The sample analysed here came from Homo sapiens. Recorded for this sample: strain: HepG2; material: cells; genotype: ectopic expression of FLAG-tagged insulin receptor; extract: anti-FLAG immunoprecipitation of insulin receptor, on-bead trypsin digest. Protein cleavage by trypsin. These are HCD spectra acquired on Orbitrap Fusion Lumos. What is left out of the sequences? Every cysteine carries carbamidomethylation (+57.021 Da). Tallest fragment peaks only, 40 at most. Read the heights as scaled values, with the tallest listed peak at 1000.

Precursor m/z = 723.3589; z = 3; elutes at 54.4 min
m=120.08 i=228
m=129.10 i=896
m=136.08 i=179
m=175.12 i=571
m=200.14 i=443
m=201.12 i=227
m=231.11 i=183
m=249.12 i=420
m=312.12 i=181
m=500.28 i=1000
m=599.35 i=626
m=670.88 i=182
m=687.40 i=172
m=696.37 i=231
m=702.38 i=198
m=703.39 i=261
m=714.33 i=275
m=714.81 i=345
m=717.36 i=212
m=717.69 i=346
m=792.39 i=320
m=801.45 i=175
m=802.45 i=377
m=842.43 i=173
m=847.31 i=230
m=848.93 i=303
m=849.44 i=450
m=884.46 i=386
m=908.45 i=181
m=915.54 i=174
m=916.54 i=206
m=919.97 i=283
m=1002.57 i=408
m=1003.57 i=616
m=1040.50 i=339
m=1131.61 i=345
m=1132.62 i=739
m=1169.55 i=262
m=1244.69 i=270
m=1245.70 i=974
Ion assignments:
175.12,y1 +R
702.38,y5
670.88,y10^2
792.39,y11^2 +Y(ph)
848.93,y12^2 +I
884.46,y13^2 +A
919.97,y14^2 +A
312.12,b3-H2O
717.36,prec-H2O^3
717.69,prec-NH3^3
120.08,imm. F
136.08,imm. Y
849.44,y12^2 M+1
Candidate: EAEAAIY(ph)HLQLFEELRR
Confidence: confident, 99%
Competing matches: nothing close
Modifications: phosphorylation on Y7; Monoisotopic mass: 2167.0463 Da; Share of listed intensity explained: 27%; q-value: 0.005; Species: Homo sapiens; Neutral mass: 2167.055 Da; Residues whose order the peaks leave open: E1-E3, H8-F12, E13-R16